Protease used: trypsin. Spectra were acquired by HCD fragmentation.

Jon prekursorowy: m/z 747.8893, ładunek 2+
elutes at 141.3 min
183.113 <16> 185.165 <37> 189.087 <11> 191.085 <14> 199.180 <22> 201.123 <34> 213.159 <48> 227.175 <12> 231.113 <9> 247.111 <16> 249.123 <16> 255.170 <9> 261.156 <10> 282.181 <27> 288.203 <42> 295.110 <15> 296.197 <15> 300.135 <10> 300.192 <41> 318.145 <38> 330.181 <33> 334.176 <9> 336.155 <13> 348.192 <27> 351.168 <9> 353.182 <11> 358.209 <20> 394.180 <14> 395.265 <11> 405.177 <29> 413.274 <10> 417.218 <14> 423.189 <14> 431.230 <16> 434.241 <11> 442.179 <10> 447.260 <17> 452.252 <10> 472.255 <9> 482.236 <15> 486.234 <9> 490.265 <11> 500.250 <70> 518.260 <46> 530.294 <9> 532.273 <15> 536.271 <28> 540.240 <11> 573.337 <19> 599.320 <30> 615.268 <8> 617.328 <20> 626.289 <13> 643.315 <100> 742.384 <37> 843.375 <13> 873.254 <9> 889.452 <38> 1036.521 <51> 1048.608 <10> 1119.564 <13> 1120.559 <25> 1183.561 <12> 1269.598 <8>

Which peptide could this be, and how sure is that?
LVVM[Oxidation]FFVPENQR - 99%

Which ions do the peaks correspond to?
185.165: a2 | 213.159: b2 | 394.180: internal VM[Oxidation]F | 395.265: b4-CH4SO | 417.218: y3 | 442.179: internal M[Oxidation]FF | 626.289: y5-NH3 | 643.315: y5 | 742.384: y6 | 889.452: y7 | 1036.521: y8 | 1119.564: y9-CH4SO | 1183.561: y9

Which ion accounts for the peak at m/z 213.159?
The peak at m/z 213.159 comes from b2, that is, the first 2 residues (LV), charge 1+.

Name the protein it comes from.
PTS system, IIA component (CT0629, Q8KEQ6), residues 100 to 111.

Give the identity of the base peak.
Peak at m/z 643.315, assigned y5: the last 5 residues (PENQR), charge 1+.